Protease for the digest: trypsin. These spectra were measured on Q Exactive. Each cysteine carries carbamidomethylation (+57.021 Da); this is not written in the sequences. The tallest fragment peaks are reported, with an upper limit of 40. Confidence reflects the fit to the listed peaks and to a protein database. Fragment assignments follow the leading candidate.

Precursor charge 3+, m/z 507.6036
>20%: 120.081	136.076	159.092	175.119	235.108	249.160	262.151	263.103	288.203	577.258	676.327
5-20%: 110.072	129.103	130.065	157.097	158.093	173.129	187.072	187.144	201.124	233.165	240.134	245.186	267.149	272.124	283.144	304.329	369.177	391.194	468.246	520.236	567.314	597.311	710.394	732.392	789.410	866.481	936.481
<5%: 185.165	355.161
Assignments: 175.119 y1 +R, 262.151 y2 +S, 391.194 y3 +E, 520.236 y4 +E, 577.258 y5 +G, 676.327 y6 +V, 789.410 y7 +I, 936.481 y8 +F, 157.097 b2 +VG, 272.124 b3 +D, 732.392 b7, 158.093 y1-NH3, 468.246 b5-H2O, 567.314 b6-H2O, 129.103 a2, 173.129 int(TV-CO), 187.072 int(GE), 201.124 int(TV), 120.081 imm F
Peptide: VGDLTVFIVGEESR, 99%
Formula: C67H109N17O23
Precursor mass error: +0.5 ppm
Explained intensity: 48%
Bond coverage: 10 of 13
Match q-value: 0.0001
Order taken from the database: V1-G2, L4-V6